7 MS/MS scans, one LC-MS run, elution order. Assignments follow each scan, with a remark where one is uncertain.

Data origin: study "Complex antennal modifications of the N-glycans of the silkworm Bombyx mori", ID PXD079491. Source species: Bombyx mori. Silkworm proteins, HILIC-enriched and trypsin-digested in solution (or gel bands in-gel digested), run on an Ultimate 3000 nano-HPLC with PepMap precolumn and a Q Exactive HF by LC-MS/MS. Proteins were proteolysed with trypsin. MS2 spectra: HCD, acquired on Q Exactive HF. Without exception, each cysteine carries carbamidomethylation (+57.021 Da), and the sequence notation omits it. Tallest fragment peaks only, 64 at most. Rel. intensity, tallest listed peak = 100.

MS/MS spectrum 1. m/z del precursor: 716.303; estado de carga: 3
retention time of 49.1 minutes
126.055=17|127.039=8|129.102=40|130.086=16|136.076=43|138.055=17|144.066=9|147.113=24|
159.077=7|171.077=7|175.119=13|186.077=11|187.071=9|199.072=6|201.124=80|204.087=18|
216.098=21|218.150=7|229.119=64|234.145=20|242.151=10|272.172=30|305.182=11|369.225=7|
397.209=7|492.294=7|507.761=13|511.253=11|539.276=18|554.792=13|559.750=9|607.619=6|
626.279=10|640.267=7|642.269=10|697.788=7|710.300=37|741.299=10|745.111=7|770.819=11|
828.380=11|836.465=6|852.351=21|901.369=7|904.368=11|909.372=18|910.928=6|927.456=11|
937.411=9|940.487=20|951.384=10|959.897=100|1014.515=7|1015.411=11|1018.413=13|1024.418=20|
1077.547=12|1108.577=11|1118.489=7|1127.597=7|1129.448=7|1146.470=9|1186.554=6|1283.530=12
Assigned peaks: 147.113 = y1 +K, 234.145 = y2 +S, 397.209 = y3 +Y, 511.253 = y4 +N, 626.279 = y5 +D, 741.299 = y6 +D, 904.368 = y7 +Y, 1018.413 = y8 +N, 1146.470 = y9 +Q, 1283.530 = y10 +H, 642.269 = y10(2+), 770.819 = y12(2+) +EQ, 852.351 = y13(2+) +Y, 909.372 = y14(2+) +N, 959.897 = y15(2+) +T, 640.267 = y15(3+), 1024.418 = y16(2+) +E, 229.119 = b2 +VE, 129.102 = y1-H2O, 130.086 = y1-NH3, 1129.448 = y9-NH3, 697.788 = y11-NH3(2+), 951.384 = y15-NH3(2+), 1015.411 = y16-H2O(2+), 201.124 = a2, 710.300 = prec-H2O(3+), 216.098 = internal TN, 136.076 = imm Y
Sequence: VETNYEQHQNYDDNYSK
Confidence: firm, 99%
Close rivals: none

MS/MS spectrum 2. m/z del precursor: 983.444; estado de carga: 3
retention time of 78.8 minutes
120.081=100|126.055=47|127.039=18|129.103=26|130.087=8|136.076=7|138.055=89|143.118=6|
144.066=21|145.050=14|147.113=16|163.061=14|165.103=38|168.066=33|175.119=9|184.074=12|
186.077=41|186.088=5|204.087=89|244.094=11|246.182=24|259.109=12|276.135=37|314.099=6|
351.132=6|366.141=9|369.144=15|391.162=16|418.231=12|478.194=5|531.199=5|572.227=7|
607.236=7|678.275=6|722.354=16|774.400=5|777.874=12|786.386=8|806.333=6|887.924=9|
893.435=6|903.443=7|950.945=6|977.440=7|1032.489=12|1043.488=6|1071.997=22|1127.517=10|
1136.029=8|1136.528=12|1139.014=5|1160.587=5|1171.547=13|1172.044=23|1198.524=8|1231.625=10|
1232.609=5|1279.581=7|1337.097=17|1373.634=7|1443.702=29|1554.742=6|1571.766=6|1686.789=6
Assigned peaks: 147.113 = y1 +K, 246.182 = y2 +V, 418.231 = y4 +GD, 774.400 = y7 +NLE, 903.443 = y8 +E, 1032.489 = y9 +E, 1160.587 = y10 +K, 1231.625 = y11 +A, 1443.702 = y13 +PD, 722.354 = y13(2+), 1571.766 = y14 +Q, 786.386 = y14(2+), 1686.789 = y15 +D, 893.435 = y16(2+) +V, 950.945 = y17(2+) +D, 1043.488 = y19(2+) +NA, 1071.997 = y20(2+) +G, 1136.029 = y21(2+) +Q, 1171.547 = y22(2+) +A, 1279.581 = y24(2+) +SE, 1337.097 = y25(2+) +D, 276.135 = b2 +FQ, 391.162 = b3 +D, 478.194 = b4 +S, 607.236 = b5 +E, 678.275 = b6 +A, 806.333 = b7 +Q, 129.103 = y1-H2O, 130.087 = y1-NH3, 1554.742 = y14-NH3, 777.874 = y14-NH3(2+), 1127.517 = y21-NH3(2+), 259.109 = b2-NH3, 977.440 = prec-H2O(3+), 186.088 = internal QG, 244.094 = internal QD, 120.081 = imm F, 1136.528 = y21(2+) iso1, 1172.044 = y22(2+) iso1
Sequence: FQDSEAQGNADVDQPDAKEENLEGDVK
Confidence: firm, 99%
Close rivals: none

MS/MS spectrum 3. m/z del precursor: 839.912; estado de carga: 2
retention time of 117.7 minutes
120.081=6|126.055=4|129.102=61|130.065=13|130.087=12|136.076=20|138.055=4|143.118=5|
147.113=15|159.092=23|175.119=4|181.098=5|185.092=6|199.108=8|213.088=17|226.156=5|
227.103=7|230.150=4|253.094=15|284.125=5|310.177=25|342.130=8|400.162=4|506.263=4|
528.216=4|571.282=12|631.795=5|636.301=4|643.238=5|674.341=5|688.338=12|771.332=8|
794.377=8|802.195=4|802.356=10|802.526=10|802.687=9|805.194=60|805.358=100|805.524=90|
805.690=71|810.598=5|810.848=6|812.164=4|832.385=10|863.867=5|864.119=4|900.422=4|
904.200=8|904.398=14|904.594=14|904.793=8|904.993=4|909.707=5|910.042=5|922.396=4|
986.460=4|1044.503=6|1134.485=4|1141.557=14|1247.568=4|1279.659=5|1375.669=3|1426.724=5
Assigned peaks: 147.113 = y1 +K, 1279.659 = y12, 1426.724 = y13 +F, 253.094 = b2 +DH, 400.162 = b3 +F, 528.216 = b5 +GA, 129.102 = y1-H2O, 130.087 = y1-NH3, 120.081 = imm F, 136.076 = imm Y
Sequence: DHFGAYGEIESINVK
Confidence: good, 90%
Close rivals: none

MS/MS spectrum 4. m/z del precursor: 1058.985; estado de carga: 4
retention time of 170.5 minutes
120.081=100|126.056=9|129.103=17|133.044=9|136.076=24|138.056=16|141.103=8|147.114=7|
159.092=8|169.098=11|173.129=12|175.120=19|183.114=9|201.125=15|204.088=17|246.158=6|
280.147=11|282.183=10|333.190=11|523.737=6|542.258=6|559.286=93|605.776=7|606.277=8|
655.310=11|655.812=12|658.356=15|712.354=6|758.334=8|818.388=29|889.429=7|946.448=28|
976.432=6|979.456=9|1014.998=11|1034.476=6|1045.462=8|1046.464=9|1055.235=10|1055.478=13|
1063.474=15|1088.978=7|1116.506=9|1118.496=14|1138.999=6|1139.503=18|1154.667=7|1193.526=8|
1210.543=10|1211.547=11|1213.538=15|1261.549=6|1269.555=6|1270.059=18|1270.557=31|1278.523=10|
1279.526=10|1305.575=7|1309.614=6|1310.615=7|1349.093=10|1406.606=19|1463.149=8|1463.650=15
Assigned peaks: 175.120 = y1 +R, 246.158 = y2 +A, 333.190 = y3 +S, 559.286 = y5 +PE, 280.147 = y5(2+), 658.356 = y6 +V, 818.388 = y7 +C, 889.429 = y8 +A, 946.448 = y9 +G, 1118.496 = y11 +GD, 1278.523 = y12 +C, 1138.999 = y20(2+), 1269.555 = y22(2+) +NF, 201.125 = b2 +VT, 758.334 = b7, 1063.474 = b10 +FSA, 1210.543 = b11 +F, 1309.614 = b12 +V, 542.258 = y5-NH3, 183.114 = b2-H2O, 282.183 = b3-H2O, 1045.462 = b10-H2O, 1193.526 = b11-NH3, 173.129 = a2, 120.081 = imm F, 133.044 = imm C(cam), 1046.464 = b10-H2O iso1, 1211.547 = b11 iso1, 1270.059 = y22(2+) iso1, 1270.557 = y22(2+) iso2, 1279.526 = y12 iso1, 1310.615 = b12 iso1
Sequence: VTVNDNDFSAFVIDSANFTCRPNEIQCGDGACVPESAR
Confidence: good, 90%
Close rivals: none

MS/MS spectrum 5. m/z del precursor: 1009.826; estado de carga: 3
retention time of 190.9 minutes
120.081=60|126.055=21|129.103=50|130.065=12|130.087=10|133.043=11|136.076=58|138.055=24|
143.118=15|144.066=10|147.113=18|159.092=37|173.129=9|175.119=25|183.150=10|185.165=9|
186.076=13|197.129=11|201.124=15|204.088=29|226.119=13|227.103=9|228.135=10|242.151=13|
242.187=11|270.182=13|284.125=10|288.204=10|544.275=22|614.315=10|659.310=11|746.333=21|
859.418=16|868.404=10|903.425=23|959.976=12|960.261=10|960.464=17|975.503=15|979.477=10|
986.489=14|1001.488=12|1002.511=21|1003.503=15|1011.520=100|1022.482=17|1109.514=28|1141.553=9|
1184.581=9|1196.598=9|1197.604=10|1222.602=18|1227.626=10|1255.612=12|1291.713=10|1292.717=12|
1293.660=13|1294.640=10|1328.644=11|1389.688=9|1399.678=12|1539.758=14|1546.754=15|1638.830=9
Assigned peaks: 147.113 = y1 +K, 544.275 = y5, 746.333 = y7 +SD, 859.418 = y8 +L, 1022.482 = y9 +Y, 1109.514 = y10 +S, 1222.602 = y11 +L, 1002.511 = b9, 1141.553 = b20(2+), 129.103 = y1-H2O, 130.087 = y1-NH3, 133.043 = imm C(cam), 136.076 = imm Y, 159.092 = imm W
Sequence: LLHHTDADVLSDACWALSYLSDGPNEK
Confidence: good, 90%
Close rivals: none

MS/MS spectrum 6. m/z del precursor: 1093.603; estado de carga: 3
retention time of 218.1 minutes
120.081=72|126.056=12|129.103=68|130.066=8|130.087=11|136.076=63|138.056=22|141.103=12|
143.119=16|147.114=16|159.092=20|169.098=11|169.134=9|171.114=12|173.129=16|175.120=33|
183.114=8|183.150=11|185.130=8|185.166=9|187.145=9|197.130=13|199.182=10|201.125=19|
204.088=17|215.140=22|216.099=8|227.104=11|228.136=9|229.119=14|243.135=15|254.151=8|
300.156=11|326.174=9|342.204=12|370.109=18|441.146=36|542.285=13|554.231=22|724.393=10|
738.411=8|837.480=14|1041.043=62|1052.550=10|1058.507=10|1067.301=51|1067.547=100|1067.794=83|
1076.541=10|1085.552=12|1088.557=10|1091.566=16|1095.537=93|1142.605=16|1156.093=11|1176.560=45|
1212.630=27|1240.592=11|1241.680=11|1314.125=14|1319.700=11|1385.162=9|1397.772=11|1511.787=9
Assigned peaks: 175.120 = y1 +R, 1142.605 = y10, 1241.680 = y11 +V, 1397.772 = y13 +GV, 1041.043 = y19(2+), 1091.566 = y20(2+) +T, 1156.093 = y21(2+) +E, 1212.630 = y22(2+) +I, 1319.700 = y24(2+) +TI, 243.135 = b2 +EI, 342.204 = b3 +V, 542.285 = b5 +EA, 724.393 = b7-H2O, 837.480 = b8-H2O, 215.140 = a2, 300.156 = internal VEA, 136.076 = imm Y
Sequence: EIVEAVTIIETPPMVCVGVVGYIETPHGLR
Confidence: good, 90%
Close rivals: none

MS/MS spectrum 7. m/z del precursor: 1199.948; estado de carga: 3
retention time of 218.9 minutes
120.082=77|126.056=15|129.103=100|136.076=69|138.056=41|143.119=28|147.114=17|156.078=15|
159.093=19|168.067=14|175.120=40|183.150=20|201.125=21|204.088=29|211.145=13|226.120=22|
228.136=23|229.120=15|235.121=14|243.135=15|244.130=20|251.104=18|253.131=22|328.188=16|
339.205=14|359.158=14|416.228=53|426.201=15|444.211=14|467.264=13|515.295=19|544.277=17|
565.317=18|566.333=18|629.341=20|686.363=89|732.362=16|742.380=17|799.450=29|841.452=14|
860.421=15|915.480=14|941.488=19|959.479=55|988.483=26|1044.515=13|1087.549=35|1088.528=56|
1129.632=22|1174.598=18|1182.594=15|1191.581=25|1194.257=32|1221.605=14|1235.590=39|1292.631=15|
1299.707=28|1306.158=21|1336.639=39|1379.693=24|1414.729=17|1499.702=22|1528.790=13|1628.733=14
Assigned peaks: 175.120 = y1 +R, 941.488 = y17(2+), 228.136 = b3 +GVA, 444.211 = b5 +SE, 742.380 = b9, 841.452 = b10 +V, 426.201 = b5-H2O, 129.103 = a2, 1194.257 = prec-NH3(3+), 226.120 = internal GAP, 339.205 = internal GAPL, 120.082 = imm F, 136.076 = imm Y
Sequence: GVASEVAGAVFGLQCAAGAPLSSMAALAEHYVTHVR
Confidence: tentative, 60%
Close rivals: none